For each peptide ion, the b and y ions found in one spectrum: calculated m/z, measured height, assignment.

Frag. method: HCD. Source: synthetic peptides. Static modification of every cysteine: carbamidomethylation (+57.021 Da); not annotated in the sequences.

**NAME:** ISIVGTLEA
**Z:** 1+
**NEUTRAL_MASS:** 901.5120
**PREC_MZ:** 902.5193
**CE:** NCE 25
m/z;Intensity;ion
201.123;7;b2
219.098;18;y2
314.207;43;b3
332.182;14;y3
413.276;49;b4
433.229;12;y4
470.297;12;b5
490.251;48;y5
571.345;76;b6
589.319;100;y6
684.429;65;b7
702.403;24;y7
789.435;5;y8
813.472;73;b8

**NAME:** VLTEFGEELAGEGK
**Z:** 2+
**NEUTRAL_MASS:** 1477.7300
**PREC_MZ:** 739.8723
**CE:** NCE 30
m/z;Intensity;ion
147.113;21;y1
204.134;31;y2
213.160;84;b2
314.207;31;b3
333.177;4;y3
390.198;37;y4
443.250;16;b4
461.235;37;y5
518.751;15;y10^2
574.320;21;y6
590.318;11;b5
633.796;6;y12^2
647.340;4;b6
690.338;4;y13^2
703.362;29;y7
776.383;6;b7
832.405;18;y8
889.426;100;y9
1036.495;93;y10
1165.537;29;y11
1266.585;71;y12
1379.669;7;y13

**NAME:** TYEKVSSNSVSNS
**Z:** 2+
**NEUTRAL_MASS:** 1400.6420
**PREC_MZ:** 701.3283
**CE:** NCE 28
m/z;Intensity;ion
106.050;6;y1
220.093;86;y2
265.118;100;b2
307.125;92;y3
394.161;50;b3
406.193;16;y4
455.219;5;b8^2
493.225;11;y5
498.735;52;b9^2
522.256;28;b4
548.269;13;b10^2
591.786;30;b11^2
621.324;94;b5
694.300;7;y7
708.356;73;b6
781.332;6;y8
795.388;17;b7
880.401;9;y9
909.431;28;b8
996.463;88;b9
1008.496;24;y10
1095.532;65;b10
1137.538;47;y11
1182.564;38;b11

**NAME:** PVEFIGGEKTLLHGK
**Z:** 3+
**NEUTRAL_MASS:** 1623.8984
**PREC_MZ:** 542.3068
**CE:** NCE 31
m/z;Intensity;ion
147.113;16;y1
197.128;34;b2
204.134;17;y2
326.171;12;b3
334.708;5;y6^2
341.193;14;y3
454.277;4;y4
473.239;11;b4
520.298;11;y10^2
567.361;4;y5
576.840;23;y11^2
650.375;23;y12^2
668.409;8;y6
711.393;5;b13^2
714.896;100;y13^2
764.430;56;y14^2
982.568;4;y9
1039.589;12;y10

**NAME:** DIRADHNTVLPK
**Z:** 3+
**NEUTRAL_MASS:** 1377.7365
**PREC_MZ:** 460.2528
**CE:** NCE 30
m/z;Intensity;ion
147.113;39;y1
229.118;3;b2
244.166;88;y2
354.675;48;b6^2
357.250;16;y3
404.737;7;y7^2
411.696;61;b7^2
456.257;7;b4
456.318;10;y4
462.220;100;b8^2
511.754;71;b9^2
568.296;44;b10^2
571.283;27;b5
671.409;24;y6
708.342;19;b6
822.385;7;b7

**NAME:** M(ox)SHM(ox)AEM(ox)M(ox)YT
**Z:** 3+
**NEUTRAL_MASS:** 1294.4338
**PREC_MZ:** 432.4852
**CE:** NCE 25
m/z;Intensity;ion
120.066;19;y1
260.088;41;b4^2
295.607;24;b5^2
360.128;37;b6^2
372.134;44;b3
433.646;100;b7^2
507.163;46;b8^2
519.169;25;b4
577.200;12;y4
590.206;19;b5
719.249;24;b6
866.284;28;b7

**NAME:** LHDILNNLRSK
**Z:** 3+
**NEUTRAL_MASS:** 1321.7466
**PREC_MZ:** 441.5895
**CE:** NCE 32
m/z;Intensity;ion
147.113;8;y1
234.145;5;y2
240.134;10;b4^2
251.150;82;b2
309.190;9;y5^2
366.177;100;b3
390.246;32;y3
422.754;25;y7^2
479.261;72;b4
503.330;39;y4
536.809;40;y9^2
545.312;2;b9^2
592.345;18;b5
605.339;36;y10^2
617.373;52;y5
706.388;8;b6
731.416;68;y6
820.431;2;b7
844.500;41;y7
957.584;7;y8
1072.611;6;y9

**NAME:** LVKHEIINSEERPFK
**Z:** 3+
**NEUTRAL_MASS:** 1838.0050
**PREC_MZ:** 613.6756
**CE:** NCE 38
m/z;Intensity;ion
147.113;100;y1
213.160;12;b2
294.181;12;y2
304.182;15;b5^2
360.724;13;b6^2
391.234;14;y3
446.730;8;y7^2
547.335;13;y4
582.325;15;b10^2
607.356;40;b5
676.378;50;y5
720.440;36;b6
749.886;22;y12^2
805.420;28;y6
892.452;61;y7
1006.495;67;y8
1119.579;35;y9
1232.663;24;y10
1361.706;18;y11

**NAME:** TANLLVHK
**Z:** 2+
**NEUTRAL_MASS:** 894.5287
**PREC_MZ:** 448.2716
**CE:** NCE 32
m/z;Intensity;ion
147.113;69;y1
173.092;100;b2
284.172;59;y2
287.135;14;b3
383.240;29;y3
496.324;26;y4
609.408;30;y5
723.451;58;y6

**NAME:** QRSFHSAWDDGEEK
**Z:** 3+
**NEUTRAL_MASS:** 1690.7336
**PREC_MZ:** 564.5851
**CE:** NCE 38
m/z;Intensity;ion
147.113;80;y1
276.155;39;y2
285.167;9;b2
289.127;8;y5^2
328.667;85;b5^2
372.183;78;b6^2
405.198;6;y3
407.701;20;b7^2
462.219;48;y4
500.741;8;b8^2
519.267;100;b4
558.255;19;b9^2
577.246;41;y5
615.768;12;b10^2
644.279;22;b11^2
656.326;45;b5
692.273;53;y6
708.800;9;b12^2
743.358;22;b6
814.395;21;b7
878.353;46;y7
949.390;14;y8
1036.422;16;y9
1115.502;5;b9